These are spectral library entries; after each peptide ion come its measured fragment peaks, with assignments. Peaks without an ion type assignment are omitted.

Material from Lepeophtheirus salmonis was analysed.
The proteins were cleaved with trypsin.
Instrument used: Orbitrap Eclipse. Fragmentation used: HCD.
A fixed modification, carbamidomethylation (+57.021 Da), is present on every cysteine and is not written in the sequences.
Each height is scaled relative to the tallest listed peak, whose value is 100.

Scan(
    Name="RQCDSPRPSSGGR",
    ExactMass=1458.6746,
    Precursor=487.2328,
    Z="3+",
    ms2=[
    (112.086, 1, "Imm-R-NH3"),
    (157.108, 3, "y1-H2O"),
    (158.092, 3, "y1-NH3"),
    (175.119, 4, "y1"),
    (215.114, 1, "y2-NH3"),
    (280.643, 5, "y6(2+)"),
    (285.167, 2, "b2"),
    (324.130, 1, "b5(2+)"),
    (341.193, 2, "internal-SPR"),
    (376.194, 3, "y4"),
    (398.708, 3, "y8-NH3(2+)"),
    (407.221, 5, "y8(2+)"),
    (441.730, 2, "y9-H2O(2+)"),
    (442.221, 2, "y9-NH3(2+)"),
    (445.199, 2, "b3"),
    (450.735, 100, "y9(2+)"),
    (463.223, 5, "y5"),
    (481.230, 9, "precursor-H2O(3+)"),
    (481.559, 49, "precursor-NH3(3+)"),
    (499.737, 1, "y10-NH3(2+)"),
    (508.249, 2, "y10(2+)"),
    (542.270, 1, "y6-H2O"),
    (543.199, 6, "b4-NH3"),
    (560.225, 44, "b4"),
    (586.271, 1, "b10(2+)"),
    (588.265, 4, "y11(2+)"),
    (614.778, 5, "b11(2+)"),
    (630.235, 2, "b5-NH3"),
    (634.778, 2, "b12-NH3(2+)"),
    (643.289, 13, "b12(2+)"),
    (647.256, 14, "b5"),
    (652.295, 20, "y12(2+)"),
    (699.354, 2, "y7-NH3"),
    (796.404, 3, "y8-NH3"),
    (883.388, 4, "b7-NH3")
]
)
Certainty: confident, 99%

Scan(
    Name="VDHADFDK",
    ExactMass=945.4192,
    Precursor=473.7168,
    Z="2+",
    ms2=[
    (110.071, 25, "Imm-H"),
    (120.081, 5, "Imm-F"),
    (129.102, 30, "y1-H2O"),
    (130.086, 27, "y1-NH3"),
    (147.113, 37, "y1"),
    (187.108, 11, "a2"),
    (209.104, 14, "internal-HA"),
    (215.103, 8, "b2"),
    (225.099, 5, "internal-DH-CO"),
    (253.094, 21, "internal-DH"),
    (262.140, 19, "y2"),
    (324.131, 17, "internal-DHA"),
    (324.168, 5, "a3"),
    (334.151, 10, "b3-H2O"),
    (352.163, 29, "b3"),
    (366.671, 100, "y6(2+)"),
    (409.210, 31, "y3"),
    (415.179, 14, "y7-H2O(2+)"),
    (423.200, 10, "b4"),
    (424.185, 66, "y7(2+)"),
    (439.159, 12, "internal-DHAD"),
    (464.711, 19, "precursor-H2O(2+)"),
    (471.199, 7, "internal-HADF"),
    (520.217, 9, "b5-H2O"),
    (524.237, 22, "y4"),
    (538.228, 20, "b5"),
    (595.274, 62, "y5"),
    (657.298, 5, "a6"),
    (685.291, 7, "b6"),
    (714.322, 4, "y6-H2O"),
    (732.332, 36, "y6"),
    (782.312, 6, "b7-H2O"),
    (800.321, 20, "b7"),
    (847.359, 31, "y7")
]
)
Certainty: confident, 99%

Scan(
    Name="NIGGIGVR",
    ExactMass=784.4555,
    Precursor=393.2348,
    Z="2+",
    ms2=[
    (158.092, 3, "y1-NH3"),
    (175.119, 12, "y1"),
    (200.139, 57, "a2"),
    (228.134, 9, "b2"),
    (285.157, 3, "b3"),
    (314.182, 5, "y3-NH3"),
    (331.210, 5, "y3"),
    (501.315, 9, "y5"),
    (541.307, 3, "y6-NH3"),
    (558.336, 100, "y6"),
    (671.421, 3, "y7")
]
)
Certainty: confident, 99%